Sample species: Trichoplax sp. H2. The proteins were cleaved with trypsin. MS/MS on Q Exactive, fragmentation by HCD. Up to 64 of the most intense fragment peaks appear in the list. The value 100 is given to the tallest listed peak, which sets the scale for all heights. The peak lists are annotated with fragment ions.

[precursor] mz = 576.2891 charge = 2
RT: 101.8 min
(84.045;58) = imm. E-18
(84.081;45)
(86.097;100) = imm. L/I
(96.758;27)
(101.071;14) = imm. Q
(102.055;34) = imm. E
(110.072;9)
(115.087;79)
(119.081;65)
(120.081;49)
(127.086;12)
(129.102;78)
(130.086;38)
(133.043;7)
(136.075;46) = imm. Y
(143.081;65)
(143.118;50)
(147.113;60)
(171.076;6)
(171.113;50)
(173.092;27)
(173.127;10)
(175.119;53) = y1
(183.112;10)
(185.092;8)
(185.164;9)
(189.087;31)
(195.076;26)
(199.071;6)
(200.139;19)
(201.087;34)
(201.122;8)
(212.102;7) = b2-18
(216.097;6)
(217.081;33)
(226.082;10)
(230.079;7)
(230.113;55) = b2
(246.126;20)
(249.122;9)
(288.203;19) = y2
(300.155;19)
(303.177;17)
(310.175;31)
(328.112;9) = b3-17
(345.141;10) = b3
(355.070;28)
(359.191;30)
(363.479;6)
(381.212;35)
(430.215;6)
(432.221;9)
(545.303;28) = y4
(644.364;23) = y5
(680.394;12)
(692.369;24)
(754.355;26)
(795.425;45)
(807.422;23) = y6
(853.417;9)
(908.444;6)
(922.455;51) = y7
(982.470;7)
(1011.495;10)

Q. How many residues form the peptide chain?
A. The peptide is 9 residues long.

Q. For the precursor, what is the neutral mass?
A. Taking the proton mass 1.00728 off the m/z and then multiplying by 2 gives 1150.564 Da.

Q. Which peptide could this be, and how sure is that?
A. TQDYVQEIR (99%)

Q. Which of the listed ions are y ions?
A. y1, y2, y4, y5, y6 and y7.

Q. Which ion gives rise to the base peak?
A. That peak, m/z 86.097, is imm. L/I: the immonium ion of leucine or isoleucine.